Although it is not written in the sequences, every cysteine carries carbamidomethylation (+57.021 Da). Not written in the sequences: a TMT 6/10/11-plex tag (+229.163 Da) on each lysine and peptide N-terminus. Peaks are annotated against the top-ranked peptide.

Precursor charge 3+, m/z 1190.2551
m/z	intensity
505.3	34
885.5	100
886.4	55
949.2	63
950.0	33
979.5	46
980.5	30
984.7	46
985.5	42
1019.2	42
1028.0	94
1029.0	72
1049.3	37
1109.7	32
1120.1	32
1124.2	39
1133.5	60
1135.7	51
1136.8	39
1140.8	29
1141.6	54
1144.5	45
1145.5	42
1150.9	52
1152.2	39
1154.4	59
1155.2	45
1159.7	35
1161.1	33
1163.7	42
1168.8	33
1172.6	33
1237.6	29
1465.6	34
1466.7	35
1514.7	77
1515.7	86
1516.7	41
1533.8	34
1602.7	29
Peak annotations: 885.5: b6; 1028.0: b18^2; 1515.7: y11 isotope; 1514.7: y11; 949.2: b16^2; 1133.5: b20^2; 886.4: b6 isotope; 1135.7: b8; 984.7: b17^2; 979.5: y6; 1136.8: b8 isotope; 1465.6: b12; 505.3: y2; 980.5: y6 isotope
Potential peptides:
* RGDVLDYSSSGVSTNEASPLDPITEEDEK (0.90)
Mods: only the fixed ones
Calculated mass: 3567.7470 Da
Share of listed intensity explained: 44%
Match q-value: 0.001
Observed mass: 3567.743 Da

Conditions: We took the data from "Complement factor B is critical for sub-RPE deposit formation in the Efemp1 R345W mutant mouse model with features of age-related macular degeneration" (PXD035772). The sample originates from Mus musculus. Protease used: trypsin. Run on Orbitrap Fusion Lumos, fragmented with CID. The fragment scans are low resolution (about ±0.5 m/z).